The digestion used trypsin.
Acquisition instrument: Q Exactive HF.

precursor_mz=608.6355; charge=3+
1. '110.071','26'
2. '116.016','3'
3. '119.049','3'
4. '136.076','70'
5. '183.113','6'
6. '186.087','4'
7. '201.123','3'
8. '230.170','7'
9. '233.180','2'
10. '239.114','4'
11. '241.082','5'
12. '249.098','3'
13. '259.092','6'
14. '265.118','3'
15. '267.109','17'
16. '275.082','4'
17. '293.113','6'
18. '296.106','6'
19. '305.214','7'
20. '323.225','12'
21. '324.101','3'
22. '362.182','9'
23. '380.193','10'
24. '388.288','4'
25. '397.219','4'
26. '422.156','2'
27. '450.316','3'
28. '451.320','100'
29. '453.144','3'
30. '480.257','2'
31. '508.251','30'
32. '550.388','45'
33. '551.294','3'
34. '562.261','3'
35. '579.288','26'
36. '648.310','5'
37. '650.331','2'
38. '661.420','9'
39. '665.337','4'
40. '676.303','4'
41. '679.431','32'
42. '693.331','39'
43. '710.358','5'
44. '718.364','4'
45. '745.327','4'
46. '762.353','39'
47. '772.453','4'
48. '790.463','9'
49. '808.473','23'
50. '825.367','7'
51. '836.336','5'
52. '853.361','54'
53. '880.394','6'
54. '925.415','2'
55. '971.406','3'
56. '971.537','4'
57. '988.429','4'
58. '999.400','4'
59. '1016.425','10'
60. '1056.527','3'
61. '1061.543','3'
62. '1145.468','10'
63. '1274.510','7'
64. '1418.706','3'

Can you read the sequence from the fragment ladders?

Charge 3+ and m/z 608.6355 put the neutral mass of the precursor at 1822.885 Da.

y ions: C-terminus first, starting mass water plus a proton (19.018):
y1 451.320: +432.302 = K(+304.21)
y2 550.388: +99.068 = V
y3 679.431: +129.043 = E
y4 808.473: +129.042 = E
y5 971.537: +163.064 = Y
How far from the last y ion to MH+? 852.35 = a stretch that the mass alone does not identify

Stepping through the b ions from the N-terminus, beginning from a proton (1.007):
b2 267.109: +266.102 = possibly E + H
b3 380.193: +113.084 = L/I
b4 508.251: +128.058 = Q
b5 579.288: +71.037 = A
b6 693.331: +114.043 = N
b7 853.361: +160.030 = C(+57.02)
b8 1016.425: +163.064 = Y
b9 1145.468: +129.043 = E
b10 1274.510: +129.042 = E
Delta (MH+ - H2O - last b): 531.37 = possibly K(+304.21) + V

Sequence with mass gaps: <266.102>LQANC[+57.0215]YEEVK[+304.2071]. L stands for leucine or isoleucine, which have the same mass.

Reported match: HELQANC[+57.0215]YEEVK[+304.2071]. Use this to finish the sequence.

HE accounts for the 266.102 gap (calc. 266.102).
The peptide's calculated mass is 1822.884 Da.

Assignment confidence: 0.99
Annotated peaks:
immonium H 110.071
immonium Y 136.076
int. AN 186.087
a2 239.114
int. EE-H2O 241.082
b2-H2O 249.098
int. EE 259.092
int. YE-CO 265.118
b2 267.109
int. NC[+57.0215] 275.082
int. YE 293.113
int. C[+57.0215]Y-CO 296.106
intact tag 305.214
int. C[+57.0215]Y 324.101
b3-H2O 362.182
b3 380.193
int. YEE 422.156
y1 451.320
int. C[+57.0215]YE 453.144
a4 480.257
b4 508.251
y2 550.388
a5 551.294
b5-NH3 562.261
b5 579.288
y3-H2O 661.420
a6 665.337
b6-NH3 676.303
y3 679.431
b6 693.331
y4-H2O 790.463
y4 808.473
a7 825.367
b7-NH3 836.336
b7 853.361
y5 971.537
a8 988.429
b8-NH3 999.400
b8 1016.425
b9 1145.468
b10 1274.510